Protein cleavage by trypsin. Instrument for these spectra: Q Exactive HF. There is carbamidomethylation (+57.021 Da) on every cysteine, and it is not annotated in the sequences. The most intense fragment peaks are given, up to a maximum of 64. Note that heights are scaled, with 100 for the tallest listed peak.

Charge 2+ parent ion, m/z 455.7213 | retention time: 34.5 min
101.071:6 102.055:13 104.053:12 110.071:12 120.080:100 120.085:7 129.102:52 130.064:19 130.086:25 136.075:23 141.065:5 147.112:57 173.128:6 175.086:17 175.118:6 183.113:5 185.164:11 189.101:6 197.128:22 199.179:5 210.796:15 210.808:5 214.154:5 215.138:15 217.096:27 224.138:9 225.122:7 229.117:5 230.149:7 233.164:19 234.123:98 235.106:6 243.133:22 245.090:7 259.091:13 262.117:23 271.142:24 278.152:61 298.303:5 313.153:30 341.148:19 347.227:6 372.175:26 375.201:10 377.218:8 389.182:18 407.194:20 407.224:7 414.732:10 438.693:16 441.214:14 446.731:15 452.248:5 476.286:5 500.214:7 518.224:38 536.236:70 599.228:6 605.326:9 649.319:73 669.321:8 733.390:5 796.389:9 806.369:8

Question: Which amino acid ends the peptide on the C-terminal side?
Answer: Lysine (K).

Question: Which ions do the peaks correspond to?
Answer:
102.055	immonium E
104.053	immonium M
120.080	immonium F
129.102	y1-H2O
130.086	y1-NH3
147.112	y1
215.138	int(IE-CO)
225.122	int(IE-H2O)
234.123	a2
243.133	int(IE)
245.090	b2-NH3
259.091	int(EE)
262.117	b2
278.152	y2
372.175	int(IEE)
375.201	b3
389.182	y3-H2O
407.194	y3
518.224	y4-H2O
536.236	y4
649.319	y5
796.389	y6

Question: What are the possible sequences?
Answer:
#1 NFIEEMK: 99%